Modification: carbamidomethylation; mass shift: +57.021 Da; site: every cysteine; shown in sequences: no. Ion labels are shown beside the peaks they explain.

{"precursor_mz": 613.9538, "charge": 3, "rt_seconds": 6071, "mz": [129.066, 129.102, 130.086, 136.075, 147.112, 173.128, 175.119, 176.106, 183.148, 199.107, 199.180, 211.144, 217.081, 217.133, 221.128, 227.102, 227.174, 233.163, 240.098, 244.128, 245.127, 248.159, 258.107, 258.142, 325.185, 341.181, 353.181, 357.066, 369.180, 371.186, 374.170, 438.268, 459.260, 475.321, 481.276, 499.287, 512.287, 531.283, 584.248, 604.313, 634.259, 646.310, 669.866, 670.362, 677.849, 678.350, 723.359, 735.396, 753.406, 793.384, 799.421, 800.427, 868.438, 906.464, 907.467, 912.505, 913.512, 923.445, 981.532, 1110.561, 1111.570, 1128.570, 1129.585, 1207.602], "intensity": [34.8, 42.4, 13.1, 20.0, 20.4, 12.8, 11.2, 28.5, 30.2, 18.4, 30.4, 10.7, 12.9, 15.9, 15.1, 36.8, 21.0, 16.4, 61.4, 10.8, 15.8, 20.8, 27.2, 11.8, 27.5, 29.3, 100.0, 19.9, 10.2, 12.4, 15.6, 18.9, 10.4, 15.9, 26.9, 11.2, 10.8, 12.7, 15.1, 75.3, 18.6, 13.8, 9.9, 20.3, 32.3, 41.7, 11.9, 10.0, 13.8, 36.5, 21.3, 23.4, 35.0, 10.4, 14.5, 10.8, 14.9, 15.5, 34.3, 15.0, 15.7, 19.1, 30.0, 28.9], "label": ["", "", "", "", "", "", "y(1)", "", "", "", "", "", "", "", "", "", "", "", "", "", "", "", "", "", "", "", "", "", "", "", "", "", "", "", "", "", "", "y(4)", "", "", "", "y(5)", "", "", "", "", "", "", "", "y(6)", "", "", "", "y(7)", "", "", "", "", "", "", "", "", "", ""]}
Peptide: MTGESEAEVIFDEQVR - probable
Calculated monoisotopic mass: 1838.8356 Da
Error: +2.1 ppm
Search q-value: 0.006
Taxon: Bacillus atrophaeus
Measured neutral mass: 1838.840 Da
Order not fixed by the main ion series: M1-V9, E13-V15
Likely also present: EQLIFPEIDYDKVTK, 3+, precursor 613.33. Ions: y(1) 147.112, y(2) 248.159, b(2) 258.107, y(4) 475.321, y(6) 753.406, y(7) 868.438, y(9) 1110.561

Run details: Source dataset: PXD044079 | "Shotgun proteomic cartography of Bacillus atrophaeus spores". Sample species: Bacillus atrophaeus ATCC 9372. Sample details: strain: ATCC 9372; material: spores; extract: SDS-PAGE single band, trypsin digest. Cleavage enzyme: trypsin. Data were collected on Q Exactive HF.